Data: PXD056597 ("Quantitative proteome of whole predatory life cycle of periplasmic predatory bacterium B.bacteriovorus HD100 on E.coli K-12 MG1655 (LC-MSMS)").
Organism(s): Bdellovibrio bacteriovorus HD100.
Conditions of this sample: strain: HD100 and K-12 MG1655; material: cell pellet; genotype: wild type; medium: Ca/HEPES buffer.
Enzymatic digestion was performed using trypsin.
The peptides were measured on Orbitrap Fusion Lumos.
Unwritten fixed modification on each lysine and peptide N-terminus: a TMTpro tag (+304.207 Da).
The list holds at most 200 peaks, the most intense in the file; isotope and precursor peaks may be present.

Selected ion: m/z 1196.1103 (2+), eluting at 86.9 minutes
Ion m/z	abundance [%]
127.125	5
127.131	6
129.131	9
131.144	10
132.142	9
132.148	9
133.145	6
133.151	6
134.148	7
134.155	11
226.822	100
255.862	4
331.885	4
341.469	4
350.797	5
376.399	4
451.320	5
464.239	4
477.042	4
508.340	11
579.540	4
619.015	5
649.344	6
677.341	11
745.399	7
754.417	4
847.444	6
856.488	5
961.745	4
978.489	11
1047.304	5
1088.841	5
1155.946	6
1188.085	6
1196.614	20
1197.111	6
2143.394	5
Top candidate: ENELGMWEELNSFGK
Reliability: 90%
PTMs: only the fixed ones; Elemental formula: C94[13C]14H165N21[15N]4O33S; Error: -0.5 ppm; Intensity explained: 39%; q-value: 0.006; Protein match: Uncharacterized protein (Bd2672, Q6MJU6); Location: 126-140; Order taken from the database: E1-E3, L4-G5, W7-L10, N11-F13
Peaks accounted for:
ion	m/z
reporter ion	127.125
reporter ion	127.131
reporter ion	129.131
reporter ion	131.144
reporter ion	132.142
reporter ion	132.148
reporter ion	133.145
reporter ion	133.151
reporter ion	134.148
reporter ion	134.155
y1	451.320
y2	508.340
a3	649.344
b3	677.341
b5	847.444
y5	856.488
b6	978.489